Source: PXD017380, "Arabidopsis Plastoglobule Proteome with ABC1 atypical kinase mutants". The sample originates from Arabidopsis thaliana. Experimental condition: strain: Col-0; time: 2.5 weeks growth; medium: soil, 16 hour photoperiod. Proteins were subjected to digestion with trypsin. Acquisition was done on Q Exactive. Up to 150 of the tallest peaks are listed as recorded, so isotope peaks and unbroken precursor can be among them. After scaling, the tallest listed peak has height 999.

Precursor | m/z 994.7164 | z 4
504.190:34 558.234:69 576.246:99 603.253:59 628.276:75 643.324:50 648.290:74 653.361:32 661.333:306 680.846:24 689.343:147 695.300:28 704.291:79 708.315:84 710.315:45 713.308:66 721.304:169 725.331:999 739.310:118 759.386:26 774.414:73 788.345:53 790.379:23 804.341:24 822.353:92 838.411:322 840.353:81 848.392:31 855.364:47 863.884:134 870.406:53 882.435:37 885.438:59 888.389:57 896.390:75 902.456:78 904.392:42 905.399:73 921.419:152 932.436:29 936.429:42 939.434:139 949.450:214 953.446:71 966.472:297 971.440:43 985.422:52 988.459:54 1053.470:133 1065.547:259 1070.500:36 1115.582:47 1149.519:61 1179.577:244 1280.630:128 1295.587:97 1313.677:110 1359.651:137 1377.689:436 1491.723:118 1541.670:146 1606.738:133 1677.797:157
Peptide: MGGTTQYTVNNQM(ox)VNATLMNIADNPTNVQLPGM(ox)YNK 0.70; else MGGTTQYTVNNQMVNATLM(ox)NIADNPTNVQLPGM(ox)YNK 0.25
Observed mass: 3974.836 Da
Ions assigned under the best match:
| m/z | ion |
|---|---|
| 628.28 | y5 |
| 725.33 | y6 |
| 838.41 | y7 |
| 966.47 | y8 |
| 1065.55 | y9 |
| 1179.58 | y10 |
| 1280.63 | y11 |
| 1377.69 | y12 |
| 689.34 | y12^2 |
| 1491.72 | y13 |
| 1606.74 | y14 |
| 1677.80 | y15 |
| 576.25 | b6 |
| 739.31 | b7 |
| 840.35 | b8 |
| 939.43 | b9 |
| 1053.47 | b10 |
| 1295.59 | b12 |
| 1541.67 | b14 |
| 661.33 | y6-64 |
| 708.32 | y6-17 |
| 774.41 | y7-64 |
| 949.45 | y8-17 |
| 1115.58 | y10-64 |
| 1359.65 | y12-18 |
| 680.85 | y12-17^2 |
| 558.23 | b6-18 |
| 721.30 | b7-18 |
| 822.35 | b8-18 |
| 921.42 | b9-18 |
| 1149.52 | b11-18 |
| 504.19 | int NNQM(ox) |
| 653.36 | int PTNVQL |